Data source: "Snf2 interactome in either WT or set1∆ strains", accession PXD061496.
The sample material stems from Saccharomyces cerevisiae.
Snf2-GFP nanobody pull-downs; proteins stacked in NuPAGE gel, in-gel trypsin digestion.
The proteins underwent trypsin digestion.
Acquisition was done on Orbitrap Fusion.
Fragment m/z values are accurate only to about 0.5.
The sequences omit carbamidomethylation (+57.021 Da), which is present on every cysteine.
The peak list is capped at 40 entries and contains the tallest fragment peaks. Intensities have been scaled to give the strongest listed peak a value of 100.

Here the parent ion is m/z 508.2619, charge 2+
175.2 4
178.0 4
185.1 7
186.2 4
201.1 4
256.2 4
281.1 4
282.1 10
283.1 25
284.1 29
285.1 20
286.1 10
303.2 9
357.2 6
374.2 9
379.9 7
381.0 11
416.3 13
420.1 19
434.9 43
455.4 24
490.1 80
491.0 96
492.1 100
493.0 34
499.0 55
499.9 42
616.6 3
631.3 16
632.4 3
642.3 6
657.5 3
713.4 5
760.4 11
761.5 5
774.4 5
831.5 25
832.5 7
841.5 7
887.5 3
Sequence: (ac)-AAAEEQAKR - 0.75
Measured neutral mass: 1014.509 Da
Peak annotations: y1 (175.2) | y2 (303.2) | y3 (374.2) | y5 (631.3) | y6 (760.4) | y6^2 (381.0) | y7 (831.5) | y7^2 (416.3) | b2 (185.1) | b3 (256.2) | b6 (642.3) | b7 (713.4) | b8 (841.5) | precursor-H2O^2 (499.0) | y5 M+1 (632.4) | y6 M+1 (761.5) | y7 M+1 (832.5)